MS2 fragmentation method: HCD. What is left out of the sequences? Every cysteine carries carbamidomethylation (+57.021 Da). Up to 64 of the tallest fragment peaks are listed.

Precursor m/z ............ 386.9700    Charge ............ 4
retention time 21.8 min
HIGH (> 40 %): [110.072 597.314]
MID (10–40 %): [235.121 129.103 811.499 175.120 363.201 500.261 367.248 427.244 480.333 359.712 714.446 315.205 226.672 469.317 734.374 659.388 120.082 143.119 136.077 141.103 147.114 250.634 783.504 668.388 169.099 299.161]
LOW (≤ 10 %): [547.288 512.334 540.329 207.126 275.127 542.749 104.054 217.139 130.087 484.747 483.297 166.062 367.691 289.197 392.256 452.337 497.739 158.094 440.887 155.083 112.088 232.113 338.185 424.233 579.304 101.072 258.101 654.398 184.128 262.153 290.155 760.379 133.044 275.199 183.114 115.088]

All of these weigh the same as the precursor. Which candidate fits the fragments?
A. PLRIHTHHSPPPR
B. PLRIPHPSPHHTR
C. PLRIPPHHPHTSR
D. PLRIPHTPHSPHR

Selected: C, PLRIPPHHPHTSR. b and y ions that find a matching peak: 4 for A, 10 for B, 15 for C and 7 for D.

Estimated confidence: 90%
Annotated peaks:
m/z 110.072: Imm-H
m/z 597.314: y5
m/z 235.121: int(PH)
m/z 811.499: b7
m/z 175.120: y1
m/z 363.201: y3
m/z 500.261: y4
m/z 367.248: b3
m/z 480.333: b4
m/z 734.374: y6
m/z 250.634: y4 2+
m/z 783.504: a7
m/z 299.161: y5 2+
m/z 207.126: int(PH-CO)
m/z 275.127: int(HH)
m/z 484.747: y8 2+
m/z 367.691: y6 2+
m/z 289.197: b5 2+
m/z 452.337: a4
m/z 158.094: y1-NH3
m/z 112.088: Imm-R-NH3
m/z 579.304: y5-H2O
m/z 184.128: b3 2+
m/z 262.153: y2
m/z 290.155: y5-H2O 2+